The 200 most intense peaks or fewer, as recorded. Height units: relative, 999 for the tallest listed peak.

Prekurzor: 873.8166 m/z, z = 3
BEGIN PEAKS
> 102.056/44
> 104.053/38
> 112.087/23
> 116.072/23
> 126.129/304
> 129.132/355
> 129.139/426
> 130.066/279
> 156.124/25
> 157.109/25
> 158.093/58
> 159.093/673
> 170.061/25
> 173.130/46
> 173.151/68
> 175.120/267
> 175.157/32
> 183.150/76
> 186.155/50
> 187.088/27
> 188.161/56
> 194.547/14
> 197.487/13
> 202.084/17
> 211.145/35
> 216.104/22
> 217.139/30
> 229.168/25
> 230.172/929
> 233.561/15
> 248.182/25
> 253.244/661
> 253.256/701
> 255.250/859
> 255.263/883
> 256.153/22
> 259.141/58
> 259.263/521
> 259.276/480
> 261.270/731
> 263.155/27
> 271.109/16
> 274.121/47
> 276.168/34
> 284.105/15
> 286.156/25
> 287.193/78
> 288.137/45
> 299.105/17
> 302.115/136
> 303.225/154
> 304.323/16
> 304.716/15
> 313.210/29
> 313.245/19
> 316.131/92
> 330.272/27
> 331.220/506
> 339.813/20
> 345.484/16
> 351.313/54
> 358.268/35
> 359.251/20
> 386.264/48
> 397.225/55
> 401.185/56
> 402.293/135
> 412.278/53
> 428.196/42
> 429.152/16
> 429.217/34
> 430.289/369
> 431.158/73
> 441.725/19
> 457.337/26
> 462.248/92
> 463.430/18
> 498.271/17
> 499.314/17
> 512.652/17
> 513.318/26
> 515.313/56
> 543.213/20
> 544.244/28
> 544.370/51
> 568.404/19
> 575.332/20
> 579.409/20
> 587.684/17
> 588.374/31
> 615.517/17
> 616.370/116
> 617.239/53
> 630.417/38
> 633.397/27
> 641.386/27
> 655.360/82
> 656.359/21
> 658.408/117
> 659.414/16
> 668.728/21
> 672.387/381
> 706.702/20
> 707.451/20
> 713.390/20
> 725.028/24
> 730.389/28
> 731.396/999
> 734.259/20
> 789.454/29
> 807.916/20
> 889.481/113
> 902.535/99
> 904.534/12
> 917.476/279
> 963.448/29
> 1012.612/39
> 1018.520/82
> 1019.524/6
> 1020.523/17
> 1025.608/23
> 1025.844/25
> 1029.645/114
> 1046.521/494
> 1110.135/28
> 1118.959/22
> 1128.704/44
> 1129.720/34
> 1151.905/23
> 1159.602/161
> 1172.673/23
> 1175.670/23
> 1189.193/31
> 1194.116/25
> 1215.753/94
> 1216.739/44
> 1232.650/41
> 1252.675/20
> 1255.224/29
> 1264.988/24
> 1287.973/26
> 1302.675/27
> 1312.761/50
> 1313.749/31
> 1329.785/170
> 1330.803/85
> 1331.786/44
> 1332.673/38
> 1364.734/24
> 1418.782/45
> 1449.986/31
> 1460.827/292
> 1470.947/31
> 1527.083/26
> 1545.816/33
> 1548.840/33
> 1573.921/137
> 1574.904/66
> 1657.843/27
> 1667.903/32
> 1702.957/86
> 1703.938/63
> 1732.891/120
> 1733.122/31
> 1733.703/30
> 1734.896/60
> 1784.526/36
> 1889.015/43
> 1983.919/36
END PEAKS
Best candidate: (tmt)-TVWDWELMNSVK(tmt)PIWTR, firm
Mods: a TMT 6/10/11-plex tag on the N-terminus and a TMT 6/10/11-plex tag on K12; Calculated monoisotopic mass: 2618.4085 Da; Precursor mass error: +7.4 ppm; Share of listed intensity explained: 53%; Bond coverage: 16 of 16; Measured neutral mass: 2618.428 Da; Stretches of unproven order: none
Peak annotations: y1+ at 175.12, y2+ at 276.17, y3+ at 462.25, y4+ at 575.33, y5+ at 672.39, y6+ at 1029.65, y7+ at 1128.70, y8+ at 1215.75, y9+ at 1329.79, y10+ at 1460.83, y11+ at 1573.92, y12+ at 1702.96, b1+ at 331.22, b2+ at 430.29, b3+ at 616.37, b4+ at 731.40, b5+ at 917.48, b6+ at 1046.52, b7+ at 1159.60, y1-H2O+ at 157.11, y1-NH3+ at 158.09, y2-NH3+ at 259.14, y5-NH3+ at 655.36, y6-NH3+ at 1012.61, y9-NH3+ at 1312.76, b2-H2O+ at 412.28, b4-H2O+ at 713.39, a1+ at 303.23, a2+ at 402.29, a3+ at 588.37, a5+ at 889.48, a6+ at 1018.52, internal PI-CO at 183.15, internal NS at 202.08, internal PI at 211.15, internal WD-CO at 274.12, internal VW at 286.16, internal WT at 288.14, internal WD at 302.12, internal WE at 316.13, internal PIW at 397.23, internal VWD at 401.19, internal WEL at 429.22, internal DWE at 431.16, internal VK(tmt) at 457.34, internal PIWT at 498.27, internal DWEL at 544.24, internal SVK(tmt) at 544.37, internal K(tmt)PI at 568.40, internal WDWE at 617.24, internal NSVK(tmt) at 658.41, Imm-E at 102.06, Imm-M at 104.05, Imm-R-NH3 at 112.09, Imm-W at 159.09, whole tag at 230.17, reporter at 126.13, reporter at 129.13, reporter at 129.14, y5-NH3+ 13C at 656.36, internal NSVK(tmt) 13C at 659.41, a6+ 13C at 1019.52

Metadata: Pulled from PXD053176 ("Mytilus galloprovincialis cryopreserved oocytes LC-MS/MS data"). Sample origin: Mytilus galloprovincialis. Recorded for this sample: material: oocytes; multiplexed conditions: seawater control, DMSO 1.5 M, ethylene glycol 1.5 M, each cryoprotectant with flash freezing or monitored slow freezing; fraction: 8. Proteolysis was carried out with trypsin. The mass spectrometer was LTQ Orbitrap Elite.